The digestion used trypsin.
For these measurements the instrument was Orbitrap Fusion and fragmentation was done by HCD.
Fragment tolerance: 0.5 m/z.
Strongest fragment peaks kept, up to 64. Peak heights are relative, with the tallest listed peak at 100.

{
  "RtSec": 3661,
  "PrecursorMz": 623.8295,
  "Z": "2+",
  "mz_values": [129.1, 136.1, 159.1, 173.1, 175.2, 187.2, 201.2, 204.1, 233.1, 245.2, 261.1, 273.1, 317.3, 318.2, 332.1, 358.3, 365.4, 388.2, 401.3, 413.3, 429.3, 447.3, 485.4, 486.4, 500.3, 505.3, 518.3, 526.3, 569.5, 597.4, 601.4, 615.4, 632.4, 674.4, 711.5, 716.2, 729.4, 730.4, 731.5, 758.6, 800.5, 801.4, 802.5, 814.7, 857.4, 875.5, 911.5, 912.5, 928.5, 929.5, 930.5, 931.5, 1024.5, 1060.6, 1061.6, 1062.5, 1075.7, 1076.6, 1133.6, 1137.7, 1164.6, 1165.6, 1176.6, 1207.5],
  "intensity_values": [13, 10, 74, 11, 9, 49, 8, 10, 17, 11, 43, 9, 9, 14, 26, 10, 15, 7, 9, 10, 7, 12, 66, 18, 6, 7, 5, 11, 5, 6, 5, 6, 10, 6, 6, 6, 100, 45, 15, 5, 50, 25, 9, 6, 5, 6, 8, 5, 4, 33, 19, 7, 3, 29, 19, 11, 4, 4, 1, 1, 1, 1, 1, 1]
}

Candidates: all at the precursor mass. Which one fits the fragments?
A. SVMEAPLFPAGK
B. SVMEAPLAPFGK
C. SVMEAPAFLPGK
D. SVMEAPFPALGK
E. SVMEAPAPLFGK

D, sequence SVMEAPFPALGK. How many b and y ions match? 13 for A, 12 for B, 12 for C, 15 for D and 12 for E.

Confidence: 99%
Labelled peaks: 129.1: y1-H2O, 159.1: a2, 187.2: b2, 204.1: y2, 317.3: y3, 318.2: b3, 365.4: y7 2+, 388.2: y4, 429.3: b4-H2O, 447.3: b4, 485.4: y5, 486.4: y5 13C, 500.3: b5-H2O, 518.3: b5, 597.4: b6-H2O, 632.4: y6, 711.5: y7-H2O, 729.4: y7, 730.4: y7 13C, 800.5: y8, 801.4: y8 13C, 911.5: y9-H2O, 929.5: y9, 1060.6: y10, 1061.6: y10 13C